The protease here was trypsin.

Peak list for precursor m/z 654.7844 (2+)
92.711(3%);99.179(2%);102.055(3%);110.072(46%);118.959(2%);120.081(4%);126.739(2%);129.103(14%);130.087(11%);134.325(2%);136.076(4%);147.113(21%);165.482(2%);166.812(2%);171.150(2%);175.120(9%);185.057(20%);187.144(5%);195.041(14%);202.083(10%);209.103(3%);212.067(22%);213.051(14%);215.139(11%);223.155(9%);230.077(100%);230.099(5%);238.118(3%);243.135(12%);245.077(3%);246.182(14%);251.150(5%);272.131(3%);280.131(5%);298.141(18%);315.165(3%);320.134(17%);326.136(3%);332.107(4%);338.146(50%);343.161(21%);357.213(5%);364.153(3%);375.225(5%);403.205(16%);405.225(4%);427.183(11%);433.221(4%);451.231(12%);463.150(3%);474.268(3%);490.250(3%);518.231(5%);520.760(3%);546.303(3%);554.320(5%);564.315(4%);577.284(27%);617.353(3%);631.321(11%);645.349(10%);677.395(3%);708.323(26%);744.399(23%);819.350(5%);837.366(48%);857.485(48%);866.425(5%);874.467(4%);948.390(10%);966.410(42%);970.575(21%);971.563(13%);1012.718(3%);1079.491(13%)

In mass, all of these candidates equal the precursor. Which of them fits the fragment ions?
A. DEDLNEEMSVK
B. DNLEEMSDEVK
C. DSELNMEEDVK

B: DNLEEMSDEVK. Matched b and y ions by option: 3 for A, 11 for B and 4 for C.

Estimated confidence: 0.99
Peak assignments: 102.06 immonium E | 129.10 y1-18 | 130.09 y1-17 | 147.11 y1 | 202.08 a2 | 212.07 b2-18 | 213.05 b2-17 | 215.14 internal LE-28 | 230.08 b2 | 243.14 internal LE | 245.08 internal DE | 246.18 y2 | 315.17 a3 | 326.14 b3-17 | 332.11 internal SDE | 343.16 b3 | 357.21 y3-18 | 375.23 y3 | 463.15 internal EMSD | 490.25 y4 | 577.28 y5 | 708.32 y6 | 819.35 y7-18 | 837.37 y7 | 948.39 y8-18 | 966.41 y8 | 1079.49 y9
Probable co-eluting peptide: EAHIILLDNNR (2+), giving 175.12 y1 | 338.15 b3 | 403.21 y3 | 451.23 b4 | 518.23 y4 | 564.32 b5 | 677.40 b6 | 744.40 y6 | 857.49 y7